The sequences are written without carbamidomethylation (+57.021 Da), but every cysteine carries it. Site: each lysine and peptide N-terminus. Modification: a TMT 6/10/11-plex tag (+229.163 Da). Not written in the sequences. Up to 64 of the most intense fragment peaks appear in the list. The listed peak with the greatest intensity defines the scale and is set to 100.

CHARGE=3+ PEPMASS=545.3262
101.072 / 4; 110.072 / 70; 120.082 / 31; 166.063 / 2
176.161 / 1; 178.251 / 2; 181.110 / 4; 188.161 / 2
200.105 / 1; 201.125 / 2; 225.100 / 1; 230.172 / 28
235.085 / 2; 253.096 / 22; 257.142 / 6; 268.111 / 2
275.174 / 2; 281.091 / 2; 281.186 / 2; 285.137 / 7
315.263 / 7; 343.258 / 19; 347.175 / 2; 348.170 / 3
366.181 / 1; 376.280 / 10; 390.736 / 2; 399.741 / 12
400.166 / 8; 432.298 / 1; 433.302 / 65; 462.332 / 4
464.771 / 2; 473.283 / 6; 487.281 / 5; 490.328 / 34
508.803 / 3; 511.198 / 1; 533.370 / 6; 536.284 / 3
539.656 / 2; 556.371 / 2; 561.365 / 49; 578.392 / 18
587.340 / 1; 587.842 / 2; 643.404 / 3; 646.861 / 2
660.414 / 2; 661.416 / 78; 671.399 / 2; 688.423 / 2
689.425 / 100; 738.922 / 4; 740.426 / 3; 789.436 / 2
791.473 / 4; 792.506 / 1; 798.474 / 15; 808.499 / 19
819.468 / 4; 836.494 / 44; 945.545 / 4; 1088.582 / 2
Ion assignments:
101.072  imm. Q
110.072  imm. H
120.082  imm. F
200.105  internal-AQ
225.100  internal-HD-CO
230.172  tag ion
253.096  internal-HD
257.142  internal-FH-CO
285.137  internal-FH
315.263  a1
343.258  b1
347.175  internal-FAQ
366.181  internal-HDI
376.280  y1
390.736  y5-H2O^2+
399.741  y5^2+
400.166  internal-FHD
433.302  y2
462.332  a2
487.281  b6^2+
490.328  b2
533.370  a3
536.284  b7-NH3^2+
561.365  b3
643.404  y4-H2O
661.416  y4
689.425  b4
798.474  y5
808.499  a5
819.468  b5-NH3
836.494  b5
945.545  y6
1088.582  b7
Likeliest peptide: LFAQFHDIGK
Probability: 99%
Modified residues: only the fixed ones
Calculated monoisotopic mass: 1632.9394 Da
Precursor mass error: +10.6 ppm
Cleavages seen: 9 of 9
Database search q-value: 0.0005
From protein: Diguanylate cyclase and metal dependent phosphohydrolase (Dhaf_4565, B8FWR8)
Location: 702-711
Taxon: Desulfitobacterium hafniense
Order not fixed by the main ion series: none

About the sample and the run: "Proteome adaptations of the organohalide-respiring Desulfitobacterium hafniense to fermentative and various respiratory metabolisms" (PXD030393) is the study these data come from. Organism of origin: Desulfitobacterium hafniense DCB-2. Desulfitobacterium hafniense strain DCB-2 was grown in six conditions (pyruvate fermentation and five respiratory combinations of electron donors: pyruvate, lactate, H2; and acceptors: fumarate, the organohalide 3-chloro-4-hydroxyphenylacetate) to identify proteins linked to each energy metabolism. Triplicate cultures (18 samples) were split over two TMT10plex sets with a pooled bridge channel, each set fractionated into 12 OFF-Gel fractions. Proteolysis: trypsin. MS instrument: Orbitrap Fusion Lumos | fragmentation: HCD.